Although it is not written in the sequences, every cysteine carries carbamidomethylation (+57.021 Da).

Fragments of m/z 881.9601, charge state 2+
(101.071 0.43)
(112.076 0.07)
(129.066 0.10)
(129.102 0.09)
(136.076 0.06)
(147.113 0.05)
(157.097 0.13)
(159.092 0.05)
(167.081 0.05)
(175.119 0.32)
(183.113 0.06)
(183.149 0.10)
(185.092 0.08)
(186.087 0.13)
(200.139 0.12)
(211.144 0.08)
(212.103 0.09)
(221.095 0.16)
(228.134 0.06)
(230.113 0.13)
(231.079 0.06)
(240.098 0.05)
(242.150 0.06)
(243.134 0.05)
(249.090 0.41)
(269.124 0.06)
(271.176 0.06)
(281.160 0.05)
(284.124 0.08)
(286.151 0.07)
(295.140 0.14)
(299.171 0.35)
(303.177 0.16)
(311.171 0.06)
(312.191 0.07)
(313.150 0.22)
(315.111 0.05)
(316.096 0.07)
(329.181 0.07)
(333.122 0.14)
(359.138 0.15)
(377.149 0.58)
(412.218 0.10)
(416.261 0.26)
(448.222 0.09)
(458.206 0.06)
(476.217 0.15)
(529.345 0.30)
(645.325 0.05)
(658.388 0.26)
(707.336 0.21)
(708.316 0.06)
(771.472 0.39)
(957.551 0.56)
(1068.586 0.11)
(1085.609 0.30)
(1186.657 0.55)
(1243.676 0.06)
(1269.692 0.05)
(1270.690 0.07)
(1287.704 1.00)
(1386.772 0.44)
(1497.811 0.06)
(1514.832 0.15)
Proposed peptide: M(+15.99)TQVTTQWLEILQR - 99%
Mods: oxidation on M1; Matched intensity: 77%; Backbone bonds with an ion: 12 of 13; Protein: Protein unc-45 homolog B (UNC45B, Q8IWX7); Position in protein: 842-855; Species: Homo sapiens; Residues whose order the peaks leave open: M1-T2
Peak assignments:
(101.071 0.43) Q immonium
(112.076 0.07) unknown
(129.066 0.10) unknown
(129.102 0.09) unknown
(136.076 0.06) unknown
(147.113 0.05) unknown
(157.097 0.13) unknown
(159.092 0.05) W immonium
(167.081 0.05) unknown
(175.119 0.32) y1
(183.113 0.06) unknown
(183.149 0.10) unknown
(185.092 0.08) b2-CH4SO
(186.087 0.13) unknown
(200.139 0.12) internal QV-CO
(211.144 0.08) unknown
(212.103 0.09) internal TQ-H2O
(221.095 0.16) a2
(228.134 0.06) internal QV
(230.113 0.13) internal TQ
(231.079 0.06) b2-H2O
(240.098 0.05) unknown
(242.150 0.06) internal LQ
(243.134 0.05) internal LE
(249.090 0.41) b2
(269.124 0.06) unknown
(271.176 0.06) unknown
(281.160 0.05) unknown
(284.124 0.08) unknown
(286.151 0.07) y2-NH3
(295.140 0.14) unknown
(299.171 0.35) unknown
(303.177 0.16) y2
(311.171 0.06) internal TQV-H2O
(312.191 0.07) unknown
(313.150 0.22) b3-CH4SO
(315.111 0.05) unknown
(316.096 0.07) unknown
(329.181 0.07) internal TQV
(333.122 0.14) unknown
(359.138 0.15) b3-H2O
(377.149 0.58) b3
(412.218 0.10) b4-CH4SO
(416.261 0.26) y3
(448.222 0.09) a4
(458.206 0.06) b4-H2O
(476.217 0.15) b4
(529.345 0.30) y4
(645.325 0.05) unknown
(658.388 0.26) y5
(707.336 0.21) unknown
(708.316 0.06) unknown
(771.472 0.39) y6
(957.551 0.56) y7
(1068.586 0.11) y8-NH3
(1085.609 0.30) y8
(1186.657 0.55) y9
(1243.676 0.06) unknown
(1269.692 0.05) y10-H2O
(1270.690 0.07) y10-H2O iso1
(1287.704 1.00) y10
(1386.772 0.44) y11
(1497.811 0.06) y12-NH3
(1514.832 0.15) y12

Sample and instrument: The origin of the sample is Homo sapiens. Sample details: clinical group: histologically normal; time: fetal; material: heart; extract: SDS-PAGE gel protein fractionation; method: gel fractionation, LTQ Orbitrap Velos; fraction: 06. Digested with trypsin. Precursors were fragmented using HCD.